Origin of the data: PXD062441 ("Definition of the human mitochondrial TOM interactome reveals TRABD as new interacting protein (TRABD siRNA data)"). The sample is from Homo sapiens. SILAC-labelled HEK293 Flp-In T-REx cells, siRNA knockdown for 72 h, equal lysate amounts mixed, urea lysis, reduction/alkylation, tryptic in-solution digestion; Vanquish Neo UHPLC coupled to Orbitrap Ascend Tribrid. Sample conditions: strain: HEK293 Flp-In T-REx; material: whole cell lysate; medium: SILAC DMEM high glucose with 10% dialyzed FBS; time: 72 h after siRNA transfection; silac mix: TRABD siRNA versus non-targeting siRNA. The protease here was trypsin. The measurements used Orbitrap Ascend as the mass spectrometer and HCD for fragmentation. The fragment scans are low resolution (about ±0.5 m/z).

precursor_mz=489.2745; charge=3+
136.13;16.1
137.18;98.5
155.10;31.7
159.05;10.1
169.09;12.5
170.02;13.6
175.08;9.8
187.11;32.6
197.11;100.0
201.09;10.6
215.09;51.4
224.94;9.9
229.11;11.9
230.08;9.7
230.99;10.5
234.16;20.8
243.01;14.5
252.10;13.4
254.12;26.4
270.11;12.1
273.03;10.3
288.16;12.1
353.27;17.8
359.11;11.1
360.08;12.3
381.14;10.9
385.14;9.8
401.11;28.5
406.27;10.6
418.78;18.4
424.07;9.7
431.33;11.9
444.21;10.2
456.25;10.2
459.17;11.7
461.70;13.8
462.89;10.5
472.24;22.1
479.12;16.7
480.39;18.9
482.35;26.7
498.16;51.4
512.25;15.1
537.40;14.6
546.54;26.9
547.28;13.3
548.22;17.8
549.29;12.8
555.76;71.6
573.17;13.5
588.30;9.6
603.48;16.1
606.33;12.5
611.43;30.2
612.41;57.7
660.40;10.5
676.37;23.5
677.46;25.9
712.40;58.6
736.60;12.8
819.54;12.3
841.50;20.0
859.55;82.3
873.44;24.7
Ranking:
- EILDK(+8.01)FTEEVVK(+8.01) [high]
Chemical formula: C54[13C]12H108N10[15N]4O22
Mass error: -2.0 ppm
Bonds covered: 10 of 11
Residues whose order the peaks leave open: E1-I2
Marked peaks: y1 155.10; y2 254.12; y3 353.27; y4 482.35; y5 611.43; y6 712.40; y7 859.55; y8^2+ 498.16; y9^2+ 555.76; y10^2+ 612.41; y1-H2O 137.18; a2 215.09